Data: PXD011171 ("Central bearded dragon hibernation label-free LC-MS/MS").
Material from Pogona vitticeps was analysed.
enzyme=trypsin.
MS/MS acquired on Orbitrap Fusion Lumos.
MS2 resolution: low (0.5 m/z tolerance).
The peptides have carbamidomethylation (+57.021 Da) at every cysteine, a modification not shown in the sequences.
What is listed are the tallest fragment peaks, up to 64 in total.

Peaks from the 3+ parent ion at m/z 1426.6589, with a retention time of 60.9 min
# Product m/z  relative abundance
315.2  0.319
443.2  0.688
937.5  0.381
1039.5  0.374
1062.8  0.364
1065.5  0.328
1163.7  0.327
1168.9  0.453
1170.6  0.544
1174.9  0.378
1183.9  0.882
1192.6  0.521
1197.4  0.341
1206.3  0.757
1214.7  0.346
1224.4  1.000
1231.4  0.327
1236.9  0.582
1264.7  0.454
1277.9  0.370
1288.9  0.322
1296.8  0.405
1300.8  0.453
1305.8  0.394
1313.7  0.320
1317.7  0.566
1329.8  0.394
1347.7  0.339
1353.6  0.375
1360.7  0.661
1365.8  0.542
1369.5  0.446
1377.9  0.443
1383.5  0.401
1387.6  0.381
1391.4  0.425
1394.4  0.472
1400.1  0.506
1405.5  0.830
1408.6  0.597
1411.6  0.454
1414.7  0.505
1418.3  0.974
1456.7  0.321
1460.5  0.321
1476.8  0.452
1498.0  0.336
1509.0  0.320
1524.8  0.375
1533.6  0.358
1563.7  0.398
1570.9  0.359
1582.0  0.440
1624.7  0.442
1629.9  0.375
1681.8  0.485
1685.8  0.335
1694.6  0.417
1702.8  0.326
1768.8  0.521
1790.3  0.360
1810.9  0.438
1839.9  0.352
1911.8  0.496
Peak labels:
315.2 → y(3)
937.5 → y(9)
1065.5 → y(10)
1264.7 → y(12)
1365.8 → y(13)
1768.8 → y(17)
1839.9 → y(18)
1039.5 → b(9)
1170.6 → b(10)
1317.7 → b(11)
1624.7 → b(13)
1810.9 → b(15)
1911.8 → b(16)
1681.8 → b(14) or y(16)
Match: HQPYQLNSAMFCFGETPSSGAQASTSQTAQQSSLSFTPAK (confidence 90%)
Molecular formula: C183H277N51O64S2; Theoretical neutral mass: 4276.9430 Da; Cleavages seen: 13 of 39; Organism: Pogona vitticeps; Measured neutral mass: 4276.955 Da; Residues whose order the peaks leave open: H1-A9, C12-F13, G14-E15, P17-Q22, S24-Q27, A29-Q30, S32-T37, P38-K40